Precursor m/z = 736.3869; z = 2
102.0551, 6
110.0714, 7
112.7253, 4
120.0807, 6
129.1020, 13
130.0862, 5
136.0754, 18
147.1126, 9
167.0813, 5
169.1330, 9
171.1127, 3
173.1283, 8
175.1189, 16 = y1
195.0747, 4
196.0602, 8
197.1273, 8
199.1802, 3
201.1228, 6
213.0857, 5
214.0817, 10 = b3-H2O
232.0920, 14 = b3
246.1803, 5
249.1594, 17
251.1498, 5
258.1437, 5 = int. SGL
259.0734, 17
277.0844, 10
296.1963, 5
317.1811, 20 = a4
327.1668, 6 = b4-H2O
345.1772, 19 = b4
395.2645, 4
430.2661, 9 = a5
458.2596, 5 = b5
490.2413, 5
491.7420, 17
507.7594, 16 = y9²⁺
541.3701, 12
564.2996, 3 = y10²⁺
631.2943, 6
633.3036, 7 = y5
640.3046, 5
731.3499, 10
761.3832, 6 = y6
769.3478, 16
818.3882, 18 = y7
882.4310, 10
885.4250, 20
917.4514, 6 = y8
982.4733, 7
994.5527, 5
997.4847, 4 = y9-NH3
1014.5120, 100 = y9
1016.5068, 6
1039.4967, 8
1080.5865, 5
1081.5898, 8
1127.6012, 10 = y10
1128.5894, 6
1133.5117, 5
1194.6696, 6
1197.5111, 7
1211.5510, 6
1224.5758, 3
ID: SSGLLPVGQQVC[+57.0215]AR
Posterior probability: 0.99
Elemental formula: C61H106N20O20S | Precursor mass error: -1.4 ppm | Explained intensity: 43% | Bonds covered: 8 of 13 | Protein: Transmembrane protein 214 (Tmem214, Q8BM55) | Protein's organism: Mus musculus | Order taken from the database: S1-G3, Q10-A13
Probable co-eluting peptide: HISSSQELLGDGPPGPGSPMSR, 3+, precursor 736.03. Ions: b2 = 251.1498 | y4 = 490.2413 | b6 = 640.3046 | y7 = 731.3499 | b7 = 769.3478 | b8 = 882.4310 | y9 = 885.4250 | y10 = 982.4733 | y11 = 1039.4967 | y13 = 1211.5510 | b12 = 1224.5758

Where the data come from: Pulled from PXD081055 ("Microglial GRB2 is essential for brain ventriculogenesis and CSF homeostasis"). Organism(s): Mus musculus. Experimental condition: material: whole brain; genotype: microglia-specific Grb2 knockout (Cx3cr1-Cre Grb2 fl/fl); health: hydrocephalus. Protease: trypsin. Mass spectrometer: Q Exactive Plus. Fragmentation method: HCD.